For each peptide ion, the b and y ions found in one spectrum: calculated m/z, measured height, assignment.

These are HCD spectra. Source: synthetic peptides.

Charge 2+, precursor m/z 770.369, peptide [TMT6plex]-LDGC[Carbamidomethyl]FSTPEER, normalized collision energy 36
[175.12,96] = y1
[304.16,100] = y2
[343.25,42] = b1
[458.28,90] = b2
[513.22,44] = y8²⁺
[515.30,7] = b3
[530.26,35] = y4
[631.30,8] = y5
[675.33,38] = b4
[718.34,10] = y6
[822.40,26] = b5
[865.41,11] = y7
[909.43,39] = b6
[1010.48,35] = b7
[1082.46,94] = y9
[1197.48,34] = y10
[1236.58,13] = b9
[1365.62,13] = b10

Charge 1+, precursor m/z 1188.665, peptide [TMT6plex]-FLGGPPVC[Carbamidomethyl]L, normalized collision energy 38
[292.13,23] = y2
[377.24,100] = b1
[391.20,1] = y3
[488.25,14] = y4
[490.32,42] = b2
[547.34,59] = b3
[585.31,53] = y5
[604.37,98] = b4
[642.33,2] = y6
[699.35,1] = y7
[701.42,18] = b5
[798.47,1] = b6
[897.54,5] = b7
[1057.57,2] = b8

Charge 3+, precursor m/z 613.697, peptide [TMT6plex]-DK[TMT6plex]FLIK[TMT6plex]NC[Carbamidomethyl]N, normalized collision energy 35
[133.06,11] = y1
[293.09,14] = y2
[345.20,100] = b1
[351.73,36] = b2²⁺
[407.13,9] = y3
[425.27,44] = b3²⁺
[481.81,95] = b4²⁺
[538.35,31] = b5²⁺
[702.46,6] = b2
[716.98,15] = b6²⁺
[747.95,22] = y8²⁺
[764.39,32] = y4
[849.52,9] = b3
[877.48,21] = y5
[962.61,13] = b4
[990.56,9] = y6
[1075.69,11] = b5
[1137.63,6] = y7

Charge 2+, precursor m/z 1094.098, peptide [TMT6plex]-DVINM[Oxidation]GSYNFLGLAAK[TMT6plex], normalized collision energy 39
[345.20,100] = b1
[376.28,58] = y1
[444.27,85] = b2
[447.31,51] = y2
[518.35,48] = y3
[557.35,52] = b3
[631.43,14] = y4
[671.39,41] = b4
[688.46,50] = y5
[801.54,18] = y6
[818.43,4] = b5
[875.45,2] = b6
[948.61,10] = y7
[962.48,3] = b7
[1125.54,1] = b8
[1225.71,4] = y9
[1239.59,2] = b9
[1312.75,3] = y10
[1369.77,5] = y11
[1386.66,1] = b10

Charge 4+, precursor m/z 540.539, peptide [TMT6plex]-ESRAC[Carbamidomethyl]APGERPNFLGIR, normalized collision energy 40
[175.12,91] = y1
[288.20,4] = y2
[301.68,21] = b3²⁺
[337.20,5] = b4²⁺
[345.22,33] = y3
[359.21,24] = b1
[360.21,4] = y6²⁺
[408.74,7] = y7²⁺
[417.21,15] = b5²⁺
[419.24,8] = y11³⁺
[446.24,8] = b2
[448.56,15] = b10³⁺
[452.73,24] = b6²⁺
[458.31,28] = y4
[486.79,16] = y8²⁺
[501.26,4] = b7²⁺
[518.93,11] = b12³⁺
[529.77,31] = b8²⁺
[551.31,3] = y9²⁺
[567.95,8] = b13³⁺
[579.82,18] = y10²⁺
[594.29,49] = b9²⁺
[600.98,25] = y16³⁺
[605.38,23] = y5
[605.64,6] = b14³⁺
[624.65,41] = b15³⁺
[628.35,100] = y11²⁺
[662.35,11] = b16³⁺
[672.34,3] = b10²⁺
[673.38,6] = b4
[719.42,19] = y6
[743.88,20] = y13²⁺
[779.40,20] = y14²⁺
[816.47,65] = y7
[900.97,7] = y16²⁺
[936.47,14] = b15²⁺
[1187.57,3] = b9

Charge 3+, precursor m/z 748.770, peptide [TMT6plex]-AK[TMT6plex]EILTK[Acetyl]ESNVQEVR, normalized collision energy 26
[175.12,34] = y1
[274.19,72] = y2
[301.21,7] = b1
[329.74,8] = b2²⁺
[394.26,57] = b3²⁺
[403.23,11] = y3
[450.80,86] = b4²⁺
[507.34,100] = b5²⁺
[531.29,18] = y4
[557.87,47] = b6²⁺
[565.79,5] = y9²⁺
[616.32,6] = y10²⁺
[630.36,11] = y5
[642.92,65] = b7²⁺
[707.44,86] = b8²⁺
[744.40,20] = y6
[750.96,28] = b9²⁺
[807.98,30] = b10²⁺
[831.43,44] = y7
[857.51,26] = b11²⁺
[900.59,6] = b4
[921.54,16] = b12²⁺
[960.47,40] = y8
[972.55,8] = y14²⁺
[986.06,42] = b13²⁺
[1035.60,12] = b14²⁺
[1114.72,6] = b6
[1130.58,18] = y9
[1231.63,19] = y10
[1344.71,13] = y11

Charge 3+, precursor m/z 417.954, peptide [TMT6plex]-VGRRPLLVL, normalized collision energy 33
[132.10,61] = y1
[231.17,23] = y2
[271.68,7] = b3²⁺
[349.73,25] = b4²⁺
[454.80,41] = b6²⁺
[462.31,5] = y8²⁺
[511.35,100] = b7²⁺
[560.88,36] = b8²⁺

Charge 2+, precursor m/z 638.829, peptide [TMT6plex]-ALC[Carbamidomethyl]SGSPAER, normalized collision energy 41
[175.12,100] = y1
[301.21,38] = b1
[414.29,23] = b2
[472.25,19] = y4
[574.32,21] = b3
[616.30,6] = y6
[661.35,10] = b4
[703.34,16] = y7
[718.38,23] = b5
[805.41,41] = b6
[863.37,18] = y8
[976.45,19] = y9

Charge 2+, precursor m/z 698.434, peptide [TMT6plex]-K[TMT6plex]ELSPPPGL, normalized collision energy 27
[286.18,6] = y3
[383.23,31] = y4
[458.80,11] = b4²⁺
[480.28,100] = y5
[507.32,15] = b5²⁺
[555.85,26] = b6²⁺
[567.31,5] = y6
[587.43,2] = b1
[604.38,3] = b7²⁺
[632.89,17] = b8²⁺
[716.47,4] = b2
[829.55,8] = b3
[916.59,67] = b4
[1013.64,3] = b5